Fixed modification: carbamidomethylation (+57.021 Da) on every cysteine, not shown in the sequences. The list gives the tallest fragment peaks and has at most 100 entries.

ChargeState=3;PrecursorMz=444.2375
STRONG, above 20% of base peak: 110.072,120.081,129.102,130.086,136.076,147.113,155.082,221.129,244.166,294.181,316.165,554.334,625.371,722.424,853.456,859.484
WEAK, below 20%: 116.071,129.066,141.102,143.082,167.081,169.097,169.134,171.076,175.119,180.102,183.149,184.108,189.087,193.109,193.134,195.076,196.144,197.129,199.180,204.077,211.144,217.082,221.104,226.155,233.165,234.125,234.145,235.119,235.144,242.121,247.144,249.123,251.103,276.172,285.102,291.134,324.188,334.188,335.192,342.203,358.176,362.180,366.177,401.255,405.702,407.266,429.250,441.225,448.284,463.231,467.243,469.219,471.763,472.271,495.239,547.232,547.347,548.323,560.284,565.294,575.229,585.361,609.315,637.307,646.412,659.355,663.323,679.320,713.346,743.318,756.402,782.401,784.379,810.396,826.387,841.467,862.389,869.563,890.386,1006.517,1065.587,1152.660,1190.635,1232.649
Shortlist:
#1 NPLM[Oxidation]HPAFIFK (prob. 0.99)
Mass error: +0.2 ppm
Bond coverage: 8 of 10
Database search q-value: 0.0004
Residues whose order the peaks leave open: N1-L3
Explained peaks: 147.113 y1, 294.181 y2, 407.266 y3, 554.334 y4, 625.371 y5, 722.424 y6, 859.484 y7, 1006.517 y8, 129.102 y1-18, 130.086 y1-17, 276.172 y2-18, 1152.660 y10-64, 195.076 b2-17, 184.108 a2, 316.165 int. PAF, 429.250 int. PAFI, 495.239 int. PLM[Oxidation]H, 110.072 imm(H), 120.081 imm(F)

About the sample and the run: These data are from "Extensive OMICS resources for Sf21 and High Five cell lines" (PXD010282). The study's record names Spodoptera frugiperda and Trichoplusia ni. Recorded for this sample: strain: Sf21; material: cells; extract: tryptic peptides, high pH reversed-phase prefractionated; method: MaxQuant Andromeda peak list, HCD FTMS. Digestion was done with trypsin. Note that fragments of known charge are reported as if singly charged.